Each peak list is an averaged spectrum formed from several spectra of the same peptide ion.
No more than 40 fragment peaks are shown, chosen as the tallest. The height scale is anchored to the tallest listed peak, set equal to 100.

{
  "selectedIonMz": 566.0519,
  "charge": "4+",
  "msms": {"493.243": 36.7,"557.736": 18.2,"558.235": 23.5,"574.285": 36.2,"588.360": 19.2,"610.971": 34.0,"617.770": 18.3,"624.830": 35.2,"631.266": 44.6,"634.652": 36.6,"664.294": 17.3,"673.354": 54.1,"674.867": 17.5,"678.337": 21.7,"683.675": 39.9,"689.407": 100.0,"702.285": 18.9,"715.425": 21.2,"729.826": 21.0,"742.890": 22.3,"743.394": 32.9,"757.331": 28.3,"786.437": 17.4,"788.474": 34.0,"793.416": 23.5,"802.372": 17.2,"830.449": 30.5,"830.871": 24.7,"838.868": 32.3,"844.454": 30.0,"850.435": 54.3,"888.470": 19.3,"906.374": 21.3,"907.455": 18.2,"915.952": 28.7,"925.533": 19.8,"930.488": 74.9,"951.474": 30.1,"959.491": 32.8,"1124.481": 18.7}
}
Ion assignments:
588.360  y6
689.407  y7
788.474  y8
925.533  y9
624.830  y12^2
742.890  y14^2
793.416  y15^2
850.435  y16^2
915.952  y17^2
610.971  y17^3
951.474  y18^2
634.652  y18^3
683.675  y19^3
743.394  y14^2 13C
Best hit: LVFAMNTHVHADHVTGTGLIK, 0.99
Molecular formula: C101H161N29O28S | Calculated monoisotopic mass: 2260.1787 Da | Cleavages seen: 11 of 20 | Order taken from the database: L1-V2, H8-V9, H10-D12, G16-K21

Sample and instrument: The sample derives from Zea mays. Tandem mass spectra were obtained by CID.